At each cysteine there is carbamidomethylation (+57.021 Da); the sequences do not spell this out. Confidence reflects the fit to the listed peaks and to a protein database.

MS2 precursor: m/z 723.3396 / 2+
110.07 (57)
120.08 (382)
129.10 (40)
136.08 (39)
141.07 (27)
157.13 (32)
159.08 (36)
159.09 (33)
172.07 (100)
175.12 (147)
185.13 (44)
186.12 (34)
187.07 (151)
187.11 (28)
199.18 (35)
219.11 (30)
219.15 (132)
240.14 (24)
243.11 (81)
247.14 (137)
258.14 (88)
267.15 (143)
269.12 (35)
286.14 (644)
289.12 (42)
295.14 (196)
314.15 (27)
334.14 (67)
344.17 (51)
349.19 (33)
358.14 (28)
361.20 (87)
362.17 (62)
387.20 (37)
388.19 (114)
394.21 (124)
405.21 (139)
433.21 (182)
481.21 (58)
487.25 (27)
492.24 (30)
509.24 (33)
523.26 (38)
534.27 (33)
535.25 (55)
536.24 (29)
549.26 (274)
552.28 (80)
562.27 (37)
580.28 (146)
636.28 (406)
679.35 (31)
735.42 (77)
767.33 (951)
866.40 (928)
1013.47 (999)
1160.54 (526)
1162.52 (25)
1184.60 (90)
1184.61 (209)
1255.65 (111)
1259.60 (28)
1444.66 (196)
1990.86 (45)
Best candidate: ADVFFVMSGMWR [0.99]
Calculated mass: 1444.6632 Da
Precursor mass error: +1.0 ppm
Explained intensity: 74%
Bonds covered: 9 of 11
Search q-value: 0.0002
Labelled peaks: 1013.47 -> y8; 767.33 -> y6; 866.40 -> y7; 286.14 -> b3; 1160.54 -> y9; 120.08 -> imm. F; 549.26 -> y4; 295.14 -> internal FF; 433.21 -> b4; 187.07 -> b2; 175.12 -> y1; 580.28 -> b5; 267.15 -> internal FF-CO; 405.21 -> a4; 247.14 -> internal VF; 219.15 -> internal VF-CO; 394.21 -> internal VFF; 258.14 -> a3; 361.20 -> y2; 552.28 -> a5; 362.17 -> internal DVF; 344.17 -> y2-NH3; 562.27 -> b5-H2O; 159.08 -> a2; 159.09 -> imm. W; 509.24 -> internal DVFF; 679.35 -> b6; 492.24 -> y3; 1259.60 -> y10

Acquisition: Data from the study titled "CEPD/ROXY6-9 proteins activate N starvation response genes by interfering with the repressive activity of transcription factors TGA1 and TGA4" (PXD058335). The specimen is from Arabidopsis thaliana. Conditions of this sample: strain: Col-0; material: root; treatment: biotin 150 µM, 1 h; extract: streptavidin pull-down of biotinylated proteins. Digestion of the proteins employed trypsin. Which instrument? Q Exactive HF. Fragments with a clear isotope pattern were recalculated as singly charged ions.